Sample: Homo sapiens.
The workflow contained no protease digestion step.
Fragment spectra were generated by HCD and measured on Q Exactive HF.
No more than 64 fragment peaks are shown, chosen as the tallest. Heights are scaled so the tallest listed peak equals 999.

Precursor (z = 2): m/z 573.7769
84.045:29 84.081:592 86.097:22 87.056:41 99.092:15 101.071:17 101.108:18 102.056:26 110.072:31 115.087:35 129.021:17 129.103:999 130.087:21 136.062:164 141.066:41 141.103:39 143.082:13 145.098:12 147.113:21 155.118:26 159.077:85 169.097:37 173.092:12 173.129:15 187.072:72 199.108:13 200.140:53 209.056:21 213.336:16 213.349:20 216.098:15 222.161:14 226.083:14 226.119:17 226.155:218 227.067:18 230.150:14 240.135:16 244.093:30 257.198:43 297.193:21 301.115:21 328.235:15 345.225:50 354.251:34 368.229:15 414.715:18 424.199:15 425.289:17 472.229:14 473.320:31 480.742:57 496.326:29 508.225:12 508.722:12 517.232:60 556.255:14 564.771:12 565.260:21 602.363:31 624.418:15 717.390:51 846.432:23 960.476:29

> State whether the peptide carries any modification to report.
No, none.

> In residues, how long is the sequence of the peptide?
Length: 10 residues.

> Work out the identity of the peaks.
* 345.225 = y3 +GRL
* 473.320 = y4 +K
* 602.363 = y5 +E
* 717.390 = y6 +D
* 846.432 = y7 +E
* 960.476 = y8 +N
* 480.742 = y8^2
* 187.072 = b2 +GE
* 301.115 = b3 +N
* 508.225 = b9^2
* 414.715 = y7-18^2
* 472.229 = y8-17^2
* 159.077 = a2
* 564.771 = precursor-18^2
* 565.260 = precursor-17^2
* 84.045 = imm. E-18
* 84.081 = imm. K-17
* 86.097 = imm. L/I
* 87.056 = imm. N
* 101.108 = imm. K
* 102.056 = imm. E
* 508.722 = b9^2 iso1

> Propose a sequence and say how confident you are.
GENEDEKGRL
ID confidence: 0.99
Other contenders: nothing close

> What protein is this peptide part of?
TELO2-interacting protein 2 (TTI2, Q6NXR4), residues 194 to 203.

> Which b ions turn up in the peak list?
b2, b3 and b9.

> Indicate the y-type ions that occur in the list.
y3, y4, y5, y6, y7 and y8.